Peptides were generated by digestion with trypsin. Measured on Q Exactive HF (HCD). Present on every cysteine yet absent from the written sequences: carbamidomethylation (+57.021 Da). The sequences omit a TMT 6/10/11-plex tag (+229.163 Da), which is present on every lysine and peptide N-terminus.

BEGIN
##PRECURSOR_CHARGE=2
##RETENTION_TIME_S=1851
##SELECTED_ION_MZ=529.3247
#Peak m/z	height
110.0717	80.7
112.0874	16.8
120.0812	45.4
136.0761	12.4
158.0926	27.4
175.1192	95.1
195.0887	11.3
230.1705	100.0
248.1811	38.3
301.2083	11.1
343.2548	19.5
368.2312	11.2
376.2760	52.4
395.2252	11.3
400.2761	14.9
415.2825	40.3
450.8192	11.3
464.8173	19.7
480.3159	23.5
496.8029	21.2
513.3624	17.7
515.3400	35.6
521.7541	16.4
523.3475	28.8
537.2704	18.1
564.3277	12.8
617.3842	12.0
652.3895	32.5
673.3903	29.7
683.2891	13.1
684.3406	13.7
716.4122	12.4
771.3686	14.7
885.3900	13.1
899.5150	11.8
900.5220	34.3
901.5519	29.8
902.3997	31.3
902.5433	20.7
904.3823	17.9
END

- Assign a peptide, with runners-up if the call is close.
  - AVLCPIR | good, 95%

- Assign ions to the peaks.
  112.0874	imm R-NH3
158.0926	y1-NH3
175.1192	y1
230.1705	cleaved tag
301.2083	b1
368.2312	y3-NH3
400.2761	b2
513.3624	b3
673.3903	b4

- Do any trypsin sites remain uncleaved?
  Zero.

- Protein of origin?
  Family with sequence similarity 98, member C (Fam98c, F1LQ27), residues 249 to 255.

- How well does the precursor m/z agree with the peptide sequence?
  Theoretical m/z 529.3231; mass error +3.0 ppm.

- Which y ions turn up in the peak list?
  y1.